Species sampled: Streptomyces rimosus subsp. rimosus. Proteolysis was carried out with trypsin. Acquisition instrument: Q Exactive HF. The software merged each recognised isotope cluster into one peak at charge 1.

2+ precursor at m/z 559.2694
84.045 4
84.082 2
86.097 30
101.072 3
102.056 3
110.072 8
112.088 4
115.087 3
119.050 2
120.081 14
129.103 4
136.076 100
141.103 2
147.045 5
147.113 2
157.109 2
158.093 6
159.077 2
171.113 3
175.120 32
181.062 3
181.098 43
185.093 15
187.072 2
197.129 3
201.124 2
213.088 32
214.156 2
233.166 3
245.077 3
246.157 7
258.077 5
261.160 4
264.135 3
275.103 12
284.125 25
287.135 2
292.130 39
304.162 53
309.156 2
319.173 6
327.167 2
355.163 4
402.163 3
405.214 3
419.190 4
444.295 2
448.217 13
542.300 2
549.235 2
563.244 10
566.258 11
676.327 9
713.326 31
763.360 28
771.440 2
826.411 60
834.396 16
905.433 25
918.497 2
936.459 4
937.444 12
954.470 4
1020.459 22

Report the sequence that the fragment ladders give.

Precursor at m/z 559.2694 and 2+, hence neutral mass 1116.524 Da.

Reading from the C-terminal end, the y series starts at water plus a proton (19.018):
y1 175.120: +156.102 = R
y2 304.162: +129.042 = E
y3 419.190: +115.028 = D
y4 566.258: +147.068 = F
y5 713.326: +147.068 = F
y6 826.411: +113.085 = L/I
y7 954.470: +128.059 = Q
From the last y ion to the intact peptide (MH+): 163.06 = Y

Starting from a proton (1.007), the b series reads from the N-terminus:
b2 292.130: +291.123 = a gap, perhaps Q + Y
b3 405.214: +113.084 = L/I

Match: YQLFFDER, calculated mass 1116.524 Da. The ladders do not distinguish L from I.

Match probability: 99%
Labelled peaks:
- imm(Y), 136.08
- y6, 826.41
- y2, 304.16
- b2, 292.13
- y1, 175.12
- y5, 713.33
- imm(L/I), 86.10
- imm(F), 120.08
- b2-NH3, 275.10
- y7-NH3, 937.44
- y4, 566.26
- y1-NH3, 158.09
- y3, 419.19
- y7, 954.47
- imm(E-H2O), 84.05
- y7-H2O, 936.46
- internal LF, 261.16
- imm(R-NH3), 112.09
- internal LF-CO, 233.17
- imm(E), 102.06
- y3-NH3, 402.16
- b3, 405.21
- imm(Q), 101.07
- a2, 264.14
- internal DE, 245.08
- y2-NH3, 287.14
- y4-NH3, 549.24
- y1-H2O, 157.11